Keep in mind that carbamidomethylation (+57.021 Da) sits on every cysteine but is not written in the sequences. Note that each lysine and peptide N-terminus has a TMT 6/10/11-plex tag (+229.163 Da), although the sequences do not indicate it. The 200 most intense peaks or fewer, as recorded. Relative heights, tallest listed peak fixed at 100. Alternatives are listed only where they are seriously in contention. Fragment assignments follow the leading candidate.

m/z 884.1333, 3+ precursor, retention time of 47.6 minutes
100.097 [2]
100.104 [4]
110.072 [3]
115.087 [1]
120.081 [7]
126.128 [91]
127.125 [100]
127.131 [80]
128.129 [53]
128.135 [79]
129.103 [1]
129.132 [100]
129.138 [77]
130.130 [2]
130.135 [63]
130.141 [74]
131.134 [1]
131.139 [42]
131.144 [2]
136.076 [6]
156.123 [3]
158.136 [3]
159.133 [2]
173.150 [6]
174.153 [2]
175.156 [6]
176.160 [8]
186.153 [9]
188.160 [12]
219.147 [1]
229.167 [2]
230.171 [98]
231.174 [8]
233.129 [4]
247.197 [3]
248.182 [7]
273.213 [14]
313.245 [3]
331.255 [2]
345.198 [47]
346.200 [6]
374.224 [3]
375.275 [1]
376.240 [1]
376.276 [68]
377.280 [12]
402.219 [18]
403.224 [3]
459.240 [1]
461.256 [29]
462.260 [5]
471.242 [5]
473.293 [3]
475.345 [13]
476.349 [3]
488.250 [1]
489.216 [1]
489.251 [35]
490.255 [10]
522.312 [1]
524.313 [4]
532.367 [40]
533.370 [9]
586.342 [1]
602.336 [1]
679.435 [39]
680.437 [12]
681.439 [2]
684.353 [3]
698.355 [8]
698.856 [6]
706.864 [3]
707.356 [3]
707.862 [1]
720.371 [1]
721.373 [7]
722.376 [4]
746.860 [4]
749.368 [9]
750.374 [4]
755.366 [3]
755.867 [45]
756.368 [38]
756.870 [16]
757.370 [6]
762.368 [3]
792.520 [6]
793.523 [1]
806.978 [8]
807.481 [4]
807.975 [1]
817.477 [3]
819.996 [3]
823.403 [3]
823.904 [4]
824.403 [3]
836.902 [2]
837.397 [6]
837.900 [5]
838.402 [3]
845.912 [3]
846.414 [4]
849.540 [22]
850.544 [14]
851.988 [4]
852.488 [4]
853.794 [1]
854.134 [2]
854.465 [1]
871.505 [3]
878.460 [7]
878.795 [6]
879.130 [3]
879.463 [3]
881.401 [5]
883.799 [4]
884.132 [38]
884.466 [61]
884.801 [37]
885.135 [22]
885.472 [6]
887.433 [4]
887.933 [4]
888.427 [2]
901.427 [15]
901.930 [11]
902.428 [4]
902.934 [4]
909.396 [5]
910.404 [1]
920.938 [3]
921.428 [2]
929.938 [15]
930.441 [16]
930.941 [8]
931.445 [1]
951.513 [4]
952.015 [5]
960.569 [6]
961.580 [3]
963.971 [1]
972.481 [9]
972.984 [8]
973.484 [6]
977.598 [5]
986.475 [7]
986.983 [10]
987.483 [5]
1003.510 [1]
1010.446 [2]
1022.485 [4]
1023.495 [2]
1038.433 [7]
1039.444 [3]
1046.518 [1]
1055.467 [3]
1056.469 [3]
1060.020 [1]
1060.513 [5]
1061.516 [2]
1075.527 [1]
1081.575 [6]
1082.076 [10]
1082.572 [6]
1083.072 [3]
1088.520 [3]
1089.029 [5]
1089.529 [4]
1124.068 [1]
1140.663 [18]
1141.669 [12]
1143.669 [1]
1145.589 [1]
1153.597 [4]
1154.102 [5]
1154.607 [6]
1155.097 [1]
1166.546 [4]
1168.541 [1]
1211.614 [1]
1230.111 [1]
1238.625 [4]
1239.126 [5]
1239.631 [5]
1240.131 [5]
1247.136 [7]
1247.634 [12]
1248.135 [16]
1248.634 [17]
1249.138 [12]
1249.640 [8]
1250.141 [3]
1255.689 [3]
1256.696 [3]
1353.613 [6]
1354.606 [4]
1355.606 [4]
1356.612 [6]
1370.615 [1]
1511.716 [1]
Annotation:
376.276: y1 +K
475.345: y2 +V
532.367: y3 +G
679.435: y4 +F
792.520: y5 +L
849.540: y6 +G
977.598: y7 +Q
1140.663: y8 +Y
1255.689: y9 +D
806.978: y10^2 +K
871.505: y11^2 +E
951.513: y12^2 +C
1081.575: y14^2 +PY
1153.597: y16^2 +GS
345.198: b1 +D
402.219: b2 +G
489.251: b3 +S
749.368: b5 +PY
909.396: b6 +C
1038.433: b7 +E
698.355: b8^2 +K
755.867: b9^2 +D
837.397: b10^2 +Y
901.427: b11^2 +Q
929.938: b12^2 +G
986.475: b13^2 +L
1060.020: b14^2 +F
1088.520: b15^2 +G
960.569: y7-17
471.242: b3-18
746.860: b9-18^2
920.938: b12-18^2
921.428: b12-17^2
374.224: a2
461.256: a3
721.373: a5
881.401: a6
1010.446: a7
878.460: precursor-17^3
884.132: precursor^3
473.293: int KD
602.336: int EKD
762.368: int CEKD
1022.485: int PYCEKD
120.081: imm. F
136.076: imm. Y
230.171: intact tag
126.128: reporter
127.125: reporter
127.131: reporter
128.129: reporter
128.135: reporter
129.132: reporter
129.138: reporter
130.130: reporter
130.135: reporter
130.141: reporter
131.134: reporter
131.139: reporter
131.144: reporter
231.174: intact tag M+1
346.200: b1 M+1
377.280: y1 M+1
403.224: b2 M+1
462.260: a3 M+1
476.349: y2 M+1
490.255: b3 M+1
533.370: y3 M+1
680.437: y4 M+1
681.439: y4 M+2
698.856: b8^2 M+1
722.376: a5 M+1
750.374: b5 M+1
756.368: b9^2 M+1
756.870: b9^2 M+2
757.370: b9^2 M+3
793.523: y5 M+1
807.481: y10^2 M+1
837.900: b10^2 M+1
838.402: b10^2 M+2
850.544: y6 M+1
878.795: precursor-17^3 M+1
879.130: precursor-17^3 M+2
879.463: precursor-17^3 M+3
884.466: precursor^3 M+1
884.801: precursor^3 M+2
885.135: precursor^3 M+3
901.930: b11^2 M+1
902.428: b11^2 M+2
902.934: b11^2 M+3
910.404: b6 M+1
930.441: b12^2 M+1
930.941: b12^2 M+2
931.445: b12^2 M+3
952.015: y12^2 M+1
961.580: y7-17 M+1
986.983: b13^2 M+1
987.483: b13^2 M+2
1023.495: int PYCEKD M+1
1039.444: b7 M+1
1082.076: y14^2 M+1
1082.572: y14^2 M+2
1083.072: y14^2 M+3
1089.029: b15^2 M+1
1089.529: b15^2 M+2
1141.669: y8 M+1
1154.102: y16^2 M+1
1154.607: y16^2 M+2
1256.696: y9 M+1
Matches:
1) DGSPYCEKDYQGLFGVK 99%
Modified residues: only the fixed ones
Precursor error: +2.4 ppm
Cleavages seen: 15 of 16
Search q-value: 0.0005
Residues whose order the peaks leave open: P4-Y5

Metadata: The sample analysed here came from Mus musculus. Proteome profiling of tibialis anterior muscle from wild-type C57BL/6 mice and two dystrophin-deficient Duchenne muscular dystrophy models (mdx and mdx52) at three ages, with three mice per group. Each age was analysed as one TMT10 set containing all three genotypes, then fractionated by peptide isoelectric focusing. Experimental condition: strain: C57BL/6 background; material: tibialis anterior muscle; health: mixed: healthy and Duchenne muscular dystrophy models; multiplexed genotypes: wild type, mdx, mdx52 (3 mice each); fraction: IEF fraction 47. Digestion was done with trypsin. Spectra from Q Exactive, fragmentation method HCD.